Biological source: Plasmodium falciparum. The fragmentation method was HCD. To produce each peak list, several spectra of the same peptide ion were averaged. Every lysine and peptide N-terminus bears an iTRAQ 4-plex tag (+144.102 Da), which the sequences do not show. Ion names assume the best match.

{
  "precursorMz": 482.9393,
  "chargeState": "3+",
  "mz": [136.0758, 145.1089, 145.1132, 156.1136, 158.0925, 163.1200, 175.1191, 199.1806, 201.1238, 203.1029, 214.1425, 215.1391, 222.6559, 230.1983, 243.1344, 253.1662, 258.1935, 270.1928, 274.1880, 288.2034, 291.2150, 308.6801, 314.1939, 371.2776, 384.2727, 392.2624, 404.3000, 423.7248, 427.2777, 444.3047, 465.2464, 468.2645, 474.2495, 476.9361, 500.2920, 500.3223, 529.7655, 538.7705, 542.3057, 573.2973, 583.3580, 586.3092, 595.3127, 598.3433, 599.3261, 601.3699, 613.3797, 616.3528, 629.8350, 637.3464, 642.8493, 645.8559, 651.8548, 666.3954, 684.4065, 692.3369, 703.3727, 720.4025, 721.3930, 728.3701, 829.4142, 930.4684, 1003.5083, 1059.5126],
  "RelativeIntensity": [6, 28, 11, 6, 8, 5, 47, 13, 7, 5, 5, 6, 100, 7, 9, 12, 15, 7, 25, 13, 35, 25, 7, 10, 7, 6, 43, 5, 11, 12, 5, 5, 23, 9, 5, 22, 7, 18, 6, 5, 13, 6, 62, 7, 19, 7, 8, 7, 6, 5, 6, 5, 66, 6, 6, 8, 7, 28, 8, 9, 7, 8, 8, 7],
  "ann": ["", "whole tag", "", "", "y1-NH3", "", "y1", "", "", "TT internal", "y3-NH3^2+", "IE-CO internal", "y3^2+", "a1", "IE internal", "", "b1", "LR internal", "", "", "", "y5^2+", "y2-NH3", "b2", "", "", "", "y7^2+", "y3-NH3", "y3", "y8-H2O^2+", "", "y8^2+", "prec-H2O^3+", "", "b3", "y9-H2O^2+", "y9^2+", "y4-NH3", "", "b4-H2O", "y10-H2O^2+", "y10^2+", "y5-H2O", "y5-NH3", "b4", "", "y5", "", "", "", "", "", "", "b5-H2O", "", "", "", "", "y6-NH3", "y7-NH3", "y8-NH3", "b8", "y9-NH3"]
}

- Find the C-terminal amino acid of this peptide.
  Arginine [R].

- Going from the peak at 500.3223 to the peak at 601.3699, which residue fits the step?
  Measured gap 101.0476 versus residue mass 101.0477: a match to threonine (T).

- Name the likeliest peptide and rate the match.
  IIETTEGDLRR (confidence 99%)

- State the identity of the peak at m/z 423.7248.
  The peak at m/z 423.7248 is assigned to y7^2+, which represents the last 7 residues (TEGDLRR), charge 2+.